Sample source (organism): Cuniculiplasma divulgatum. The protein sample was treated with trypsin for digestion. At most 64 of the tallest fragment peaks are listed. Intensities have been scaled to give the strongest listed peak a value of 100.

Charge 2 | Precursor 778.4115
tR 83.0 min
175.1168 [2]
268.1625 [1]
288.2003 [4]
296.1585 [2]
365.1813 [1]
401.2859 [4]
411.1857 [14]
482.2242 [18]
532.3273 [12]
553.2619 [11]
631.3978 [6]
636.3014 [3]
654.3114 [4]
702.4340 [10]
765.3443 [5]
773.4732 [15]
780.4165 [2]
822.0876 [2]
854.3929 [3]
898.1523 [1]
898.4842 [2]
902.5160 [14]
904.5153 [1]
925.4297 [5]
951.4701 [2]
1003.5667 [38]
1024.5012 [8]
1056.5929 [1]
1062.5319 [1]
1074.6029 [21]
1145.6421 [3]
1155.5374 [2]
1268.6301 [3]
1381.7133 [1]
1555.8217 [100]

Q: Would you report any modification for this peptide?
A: Yes, list cyclisation to pyroglutamate on the N-terminus.

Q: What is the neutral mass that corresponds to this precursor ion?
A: 1554.808 Da, which is the difference m/z − 1.00728 multiplied by 2.

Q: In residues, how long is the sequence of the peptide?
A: Peptide length = 15 residues.

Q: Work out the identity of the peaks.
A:
* 1555.8217 = precursor
* 1003.5667 = y9
* 1074.6029 = y10
* 482.2242 = b5
* 773.4732 = y7
* 411.1857 = b4
* 902.5160 = y8
* 532.3273 = y4
* 553.2619 = b6
* 702.4340 = y6
* 1024.5012 = b11
* 631.3978 = y5
* 765.3443 = b8-H2O
* 925.4297 = b10
* 401.2859 = y3
* 654.3114 = b7
* 288.2003 = y2
* 1268.6301 = b13
* 1145.6421 = y11
* 854.3929 = b9
* 636.3014 = b7-H2O
* 296.1585 = b3
* 175.1168 = y1
* 1155.5374 = b12
* 1381.7133 = b14
* 1056.5929 = y10-H2O
* 268.1625 = a3

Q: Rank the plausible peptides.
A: [-17.0265]-QAIDAATEAAVMILR (99%)

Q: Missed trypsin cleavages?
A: There are none.

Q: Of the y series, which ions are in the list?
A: y1, y2, y3, y4, y5, y6, y7, y8, y9, y10 and y11.

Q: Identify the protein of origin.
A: Thermosome subunit beta (CSP5_0468, A0A1N5T5J7), residues 501 to 515; number of other genes with the same peptide: 1.

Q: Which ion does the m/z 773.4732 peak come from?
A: At m/z 773.4732: y7, corresponding to the last 7 residues (AAVMILR), charge 1+.